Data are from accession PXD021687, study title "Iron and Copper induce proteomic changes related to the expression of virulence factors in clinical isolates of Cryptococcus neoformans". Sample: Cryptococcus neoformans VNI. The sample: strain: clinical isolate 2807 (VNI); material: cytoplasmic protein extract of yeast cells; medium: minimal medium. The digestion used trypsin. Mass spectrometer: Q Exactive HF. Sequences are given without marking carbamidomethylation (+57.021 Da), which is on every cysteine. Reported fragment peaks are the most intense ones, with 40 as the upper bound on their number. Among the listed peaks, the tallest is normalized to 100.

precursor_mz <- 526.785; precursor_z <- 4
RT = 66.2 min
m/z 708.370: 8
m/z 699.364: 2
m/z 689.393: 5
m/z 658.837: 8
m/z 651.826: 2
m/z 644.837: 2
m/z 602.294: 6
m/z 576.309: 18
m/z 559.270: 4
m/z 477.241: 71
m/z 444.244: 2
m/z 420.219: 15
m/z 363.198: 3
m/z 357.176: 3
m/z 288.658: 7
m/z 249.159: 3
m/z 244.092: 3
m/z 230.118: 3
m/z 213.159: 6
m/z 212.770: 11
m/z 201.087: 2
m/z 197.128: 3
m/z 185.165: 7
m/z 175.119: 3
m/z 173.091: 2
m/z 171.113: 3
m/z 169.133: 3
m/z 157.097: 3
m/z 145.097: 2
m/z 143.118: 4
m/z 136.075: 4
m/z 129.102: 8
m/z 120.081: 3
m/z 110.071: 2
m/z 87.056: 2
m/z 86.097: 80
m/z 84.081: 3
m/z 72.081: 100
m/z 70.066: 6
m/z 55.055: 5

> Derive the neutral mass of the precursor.
2103.111 Da; that is (m/z − 1.00728) times 4.

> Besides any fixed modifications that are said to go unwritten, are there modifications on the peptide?
Nope.

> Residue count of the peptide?
Its length is 20 residues.

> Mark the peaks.
175.119 -> y1 +R; 363.198 -> y3 +ST; 420.219 -> y4 +G; 477.241 -> y5 +G; 576.309 -> y6 +V; 288.658 -> y6(2+); 689.393 -> y7 +L; 444.244 -> b4; 559.270 -> b5 +D; 602.294 -> b11(2+); 658.837 -> b12(2+) +I; 708.370 -> b13(2+) +V; 230.118 -> y5-H2O(2+); 699.364 -> b13-H2O(2+); 129.102 -> internal-VG-CO; 157.097 -> internal-VG; 185.165 -> internal-IV-CO; 213.159 -> internal-IV; 244.092 -> internal-NE; 357.176 -> internal-NEI; 72.081 -> V immonium; 84.081 -> K-NH3 immonium; 86.097 -> L/I immonium; 87.056 -> N immonium

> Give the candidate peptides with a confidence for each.
DSKIDKSSVNEIVLVGGSTR (prob. 99%)

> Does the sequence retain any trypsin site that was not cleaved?
It contains 2, located after K3 and K6.

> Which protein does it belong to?
Transcriptional coregulator SSA1 (SSA1, J9VZ70), residues 321 to 340 (not unique: other genes encoding it, 1).

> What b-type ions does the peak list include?
b4, b5, b11, b12 and b13.

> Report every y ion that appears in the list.
y1, y3, y4, y5, y6 and y7.